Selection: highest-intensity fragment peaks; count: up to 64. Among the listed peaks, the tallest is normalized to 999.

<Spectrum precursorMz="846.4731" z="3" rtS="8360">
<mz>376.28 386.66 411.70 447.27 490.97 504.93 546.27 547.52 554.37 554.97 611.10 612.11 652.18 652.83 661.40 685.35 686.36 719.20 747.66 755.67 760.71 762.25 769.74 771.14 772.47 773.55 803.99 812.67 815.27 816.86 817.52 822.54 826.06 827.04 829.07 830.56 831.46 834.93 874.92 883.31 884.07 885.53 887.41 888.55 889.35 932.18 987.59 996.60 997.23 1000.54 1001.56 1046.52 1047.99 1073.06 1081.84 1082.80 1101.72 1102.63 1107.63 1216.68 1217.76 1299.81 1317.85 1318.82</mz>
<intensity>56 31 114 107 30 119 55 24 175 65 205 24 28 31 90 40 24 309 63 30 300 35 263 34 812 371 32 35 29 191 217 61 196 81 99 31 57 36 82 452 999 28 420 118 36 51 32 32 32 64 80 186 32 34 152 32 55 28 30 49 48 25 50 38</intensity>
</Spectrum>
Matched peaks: 376.28 is y1, 411.70 is b6++, 447.27 is y2, 504.93 is b7++, 546.27 is y3, 554.37 is b8++ or b4-H2O, 611.10 is b9++, 661.40 is b10++, 685.35 is b5, 719.20 is b11++, 760.71 is b12-H2O++, 769.74 is b12++, 772.47 is y5, 773.55 is y5 iso1, 816.86 is b13-H2O++, 822.54 is b6, 826.06 is b13++, 874.92 is b14-H2O++ or b14-NH3++, 883.31 is b14++, 887.41 is y6, 888.55 is y6 iso1, 932.18 is b15++, 996.60 is b16++, 1000.54 is y7, 1046.52 is b17++, 1081.84 is b18++, 1101.72 is y8, 1102.63 is y8 iso1, 1107.63 is b8, 1216.68 is y9, 1317.85 is y10, 1318.82 is y10 iso1
Candidates:
  [TMT6plex]-DVAGLHWVLTDTLDPEVAK[TMT6plex] | 99%
Formula: C110[13C]8H187N25[15N]2O34 | Calculated monoisotopic mass: 2536.3943 Da | Error: +1.3 ppm | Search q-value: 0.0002 | Taxon: Paratrimastix pyriformis | Order not fixed by the main ion series: D1-L5

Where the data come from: Organism: Paratrimastix pyriformis. Sample conditions: material: cells; tmt channels: differential centrifugation subcellular fractions (LOPIT). The digesting enzyme was trypsin. Spectra from Orbitrap Fusion, fragmentation method CID. Fragments were measured at unit resolution, so match them within 0.5 m/z.